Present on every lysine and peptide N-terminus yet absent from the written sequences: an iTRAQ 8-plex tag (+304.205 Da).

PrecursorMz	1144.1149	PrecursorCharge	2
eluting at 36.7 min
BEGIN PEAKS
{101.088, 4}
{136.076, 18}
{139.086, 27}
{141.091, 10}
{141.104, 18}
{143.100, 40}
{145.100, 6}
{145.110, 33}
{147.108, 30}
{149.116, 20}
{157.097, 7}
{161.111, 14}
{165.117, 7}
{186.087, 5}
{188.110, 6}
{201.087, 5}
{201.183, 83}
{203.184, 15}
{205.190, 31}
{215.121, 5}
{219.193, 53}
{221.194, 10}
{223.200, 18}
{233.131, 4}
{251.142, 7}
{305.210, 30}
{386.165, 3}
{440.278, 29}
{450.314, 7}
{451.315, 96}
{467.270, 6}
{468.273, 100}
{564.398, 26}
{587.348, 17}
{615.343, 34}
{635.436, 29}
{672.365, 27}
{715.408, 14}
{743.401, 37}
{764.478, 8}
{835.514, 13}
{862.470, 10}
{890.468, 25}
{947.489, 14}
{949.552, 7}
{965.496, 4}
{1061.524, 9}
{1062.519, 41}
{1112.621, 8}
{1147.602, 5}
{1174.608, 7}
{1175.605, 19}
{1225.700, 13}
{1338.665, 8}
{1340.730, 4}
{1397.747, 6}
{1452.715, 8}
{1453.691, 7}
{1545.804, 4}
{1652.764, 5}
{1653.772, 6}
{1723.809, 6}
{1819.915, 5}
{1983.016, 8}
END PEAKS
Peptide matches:
1. YFGAFGN[Deamidated]LYNAEAIK (near certain)
Modified residues: deamidation on N7
Theoretical neutral mass: 2286.2146 Da
Precursor error: +0.3 ppm
Share of listed intensity explained: 57%
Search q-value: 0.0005
Order taken from the database: none
Annotation: y1 +K at 451.32; y2 +I at 564.40; y3 +A at 635.44; y4 +E at 764.48; y5 +A at 835.51; y6 +N at 949.55; y7 +Y at 1112.62; y8 +L at 1225.70; y9 +N[Deamidated] at 1340.73; y10 +G at 1397.75; b1 +Y at 468.27; b2 +F at 615.34; b3 +G at 672.37; b4 +A at 743.40; b5 +F at 890.47; b6 +G at 947.49; b7 +N[Deamidated] at 1062.52; b8 +L at 1175.61; b9 +Y at 1338.67; b10 +N at 1452.72; b12 +AE at 1652.76; b13 +A at 1723.81; a1 at 440.28; a2 at 587.35; a4 at 715.41; a5 at 862.47; a8 at 1147.60; NA internal at 186.09; AE internal at 201.09; NAEA internal at 386.17; Imm-Y at 136.08; tag ion at 305.21; b12 M+1 at 1653.77

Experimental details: The sample derives from Acanthochromis polyacanthus. The study examines how elevated CO2 (short-term, long-term developmental and inter-generational exposure) affects the brain proteome of 5-week-old juvenile spiny damselfish whose parents were either behaviourally sensitive or tolerant to elevated CO2. Pools of three brains per treatment and parental phenotype were labelled with iTRAQ 8-plex, giving two experiments (two family lines) each mixing four CO2 treatments for two parental phenotypes. Whole brain proteins from AllPrep flow-through, acetone precipitated, urea lysis, trypsin digestion, Sep-Pak desalting, iTRAQ 8-plex labelling of pooled samples, SCX fractionation into 15 fractions, nanoLC-MS/MS on Q Exactive HF, positive mode, top-10 HCD, three technical replicates. Digestion: trypsin. Instrument for these spectra: Q Exactive HF.